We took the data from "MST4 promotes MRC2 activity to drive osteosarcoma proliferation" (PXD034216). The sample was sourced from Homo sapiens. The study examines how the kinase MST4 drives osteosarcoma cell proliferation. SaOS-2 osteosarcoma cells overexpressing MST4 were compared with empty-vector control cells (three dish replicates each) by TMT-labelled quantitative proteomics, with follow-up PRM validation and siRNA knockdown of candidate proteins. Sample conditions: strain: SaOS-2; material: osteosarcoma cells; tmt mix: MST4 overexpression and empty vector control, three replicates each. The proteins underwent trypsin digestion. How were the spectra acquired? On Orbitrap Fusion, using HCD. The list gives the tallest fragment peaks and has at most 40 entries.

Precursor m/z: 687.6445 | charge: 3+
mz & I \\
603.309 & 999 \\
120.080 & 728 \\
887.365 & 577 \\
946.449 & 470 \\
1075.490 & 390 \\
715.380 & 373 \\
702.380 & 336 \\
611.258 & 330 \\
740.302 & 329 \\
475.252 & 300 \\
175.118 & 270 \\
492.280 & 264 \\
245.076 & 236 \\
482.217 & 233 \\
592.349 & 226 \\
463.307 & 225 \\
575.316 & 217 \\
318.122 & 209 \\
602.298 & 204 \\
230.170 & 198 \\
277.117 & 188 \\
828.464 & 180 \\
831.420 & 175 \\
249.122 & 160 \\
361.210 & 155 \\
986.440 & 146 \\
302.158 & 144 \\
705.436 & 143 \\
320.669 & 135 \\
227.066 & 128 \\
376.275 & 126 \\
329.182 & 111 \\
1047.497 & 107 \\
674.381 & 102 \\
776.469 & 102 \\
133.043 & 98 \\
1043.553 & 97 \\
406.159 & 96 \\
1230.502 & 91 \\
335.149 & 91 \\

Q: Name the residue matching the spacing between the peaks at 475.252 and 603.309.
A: The observed gap, 128.057, agrees with the residue mass of glutamine (Q), 128.059.

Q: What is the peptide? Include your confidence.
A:
- [+229.1629]-MNQVEDEVFEEFC[+57.0215]R | 0.99

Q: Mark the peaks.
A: y1 175.12; y2 335.15; y3 482.22; y4 611.26; y5 740.30; y6 887.37; y7 986.44; y9 1230.50; b1 361.21; b2 475.25; b3 603.31; b4 702.38; b5 831.42; b6 946.45; b7 1075.49; y2-NH3 318.12; a3 575.32; a4 674.38; a7 1047.50; internal-ED-H2O 227.07; internal-ED 245.08; internal-FE-CO 249.12; internal-FE 277.12; internal-FEE 406.16; imm F 120.08; imm C(cam) 133.04; whole tag 230.17